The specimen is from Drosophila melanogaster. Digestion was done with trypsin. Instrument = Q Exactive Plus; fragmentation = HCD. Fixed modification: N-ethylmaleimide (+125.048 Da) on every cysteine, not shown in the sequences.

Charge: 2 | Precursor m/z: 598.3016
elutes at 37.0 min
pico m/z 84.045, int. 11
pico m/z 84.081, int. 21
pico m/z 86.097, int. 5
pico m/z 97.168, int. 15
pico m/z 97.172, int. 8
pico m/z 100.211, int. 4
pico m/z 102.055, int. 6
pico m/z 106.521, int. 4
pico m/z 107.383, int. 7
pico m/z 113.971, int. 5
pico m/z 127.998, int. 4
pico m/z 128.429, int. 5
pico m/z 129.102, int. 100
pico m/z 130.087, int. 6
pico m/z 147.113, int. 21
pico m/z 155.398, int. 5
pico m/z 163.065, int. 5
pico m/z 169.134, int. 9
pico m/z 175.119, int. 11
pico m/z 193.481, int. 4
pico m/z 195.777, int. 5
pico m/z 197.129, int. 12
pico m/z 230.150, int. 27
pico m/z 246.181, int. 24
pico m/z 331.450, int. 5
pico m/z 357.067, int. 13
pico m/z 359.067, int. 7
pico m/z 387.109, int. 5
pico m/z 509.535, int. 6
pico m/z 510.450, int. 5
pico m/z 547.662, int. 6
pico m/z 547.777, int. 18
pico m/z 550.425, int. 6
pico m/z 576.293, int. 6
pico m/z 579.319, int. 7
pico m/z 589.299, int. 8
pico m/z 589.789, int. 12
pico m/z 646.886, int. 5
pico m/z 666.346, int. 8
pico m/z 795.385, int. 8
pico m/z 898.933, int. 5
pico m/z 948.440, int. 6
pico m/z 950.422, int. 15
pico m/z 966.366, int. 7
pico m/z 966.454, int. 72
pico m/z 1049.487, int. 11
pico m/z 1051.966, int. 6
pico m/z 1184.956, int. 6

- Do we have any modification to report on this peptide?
  Nope.

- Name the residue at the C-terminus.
  Lysine (K)

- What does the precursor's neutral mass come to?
  Using (m/z − 1.00728) × 2, the mass is 1194.589 Da.

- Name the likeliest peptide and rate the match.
  TKGNESGFEVK - 99%

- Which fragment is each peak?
  84.045 = immonium E-H2O; 84.081 = immonium K-NH3; 102.055 = immonium E; 129.102 = y1-H2O; 130.087 = y1-NH3; 147.113 = y1; 230.150 = b2; 246.181 = y2; 547.777 = y10++; 579.319 = y5; 589.299 = precursor-H2O++; 589.789 = precursor-NH3++; 666.346 = y6; 795.385 = y7; 948.440 = y9-H2O; 950.422 = b9; 966.454 = y9; 1049.487 = b10